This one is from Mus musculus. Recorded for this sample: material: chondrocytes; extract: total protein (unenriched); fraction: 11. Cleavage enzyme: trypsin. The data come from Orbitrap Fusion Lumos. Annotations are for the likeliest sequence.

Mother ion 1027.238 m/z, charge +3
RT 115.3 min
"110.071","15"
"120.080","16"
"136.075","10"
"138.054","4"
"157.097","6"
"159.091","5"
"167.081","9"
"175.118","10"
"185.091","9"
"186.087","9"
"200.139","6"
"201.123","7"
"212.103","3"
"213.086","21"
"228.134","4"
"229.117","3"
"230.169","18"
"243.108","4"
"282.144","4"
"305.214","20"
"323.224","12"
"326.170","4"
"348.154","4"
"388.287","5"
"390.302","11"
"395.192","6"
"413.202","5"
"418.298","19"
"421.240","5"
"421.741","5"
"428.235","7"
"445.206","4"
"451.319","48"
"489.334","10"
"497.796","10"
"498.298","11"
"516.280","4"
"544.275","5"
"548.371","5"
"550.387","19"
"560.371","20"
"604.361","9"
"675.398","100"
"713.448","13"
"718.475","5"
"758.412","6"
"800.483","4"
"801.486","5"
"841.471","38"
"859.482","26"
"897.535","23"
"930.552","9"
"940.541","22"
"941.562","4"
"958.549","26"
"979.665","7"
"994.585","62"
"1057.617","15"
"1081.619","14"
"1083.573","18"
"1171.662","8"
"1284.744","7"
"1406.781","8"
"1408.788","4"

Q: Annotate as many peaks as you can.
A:
451.319 → y1 +K[+304.2071]
550.387 → y2 +V
713.448 → y3 +Y
800.483 → y4 +S
897.535 → y5 +P
994.585 → y6 +P
497.796 → y6++
1081.619 → y7 +S
1406.781 → y10 +PDI
418.298 → b1 +[+304.2071]-L
489.334 → b2 +A
560.371 → b3 +A
675.398 → b4 +D
859.482 → b6 +PS
958.549 → b7 +V
1057.617 → b8 +V
1171.662 → b9 +N
1284.744 → b10 +L
841.471 → b6-H2O
940.541 → b7-H2O
390.302 → a1
930.552 → a7
157.097 → int PS-CO
167.081 → int PS-H2O
185.091 → int PS
186.087 → int GQ
200.139 → int NL-CO
201.123 → int IS
213.086 → int DP
228.134 → int NL
229.117 → int DI
243.108 → int GQG
282.144 → int SPP
326.170 → int PDI
348.154 → int PSY
413.202 → int PDIS
445.206 → int PPSY
544.275 → int PPSYV
120.080 → Imm-F
136.075 → Imm-Y
305.214 → whole tag
498.298 → y6++ isotope

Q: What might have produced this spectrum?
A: [+304.2071]-LAADPSVVNLGQGFPDISPPSYVK[+304.2071]
Estimated probability: 99%

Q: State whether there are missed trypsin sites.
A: No missed sites.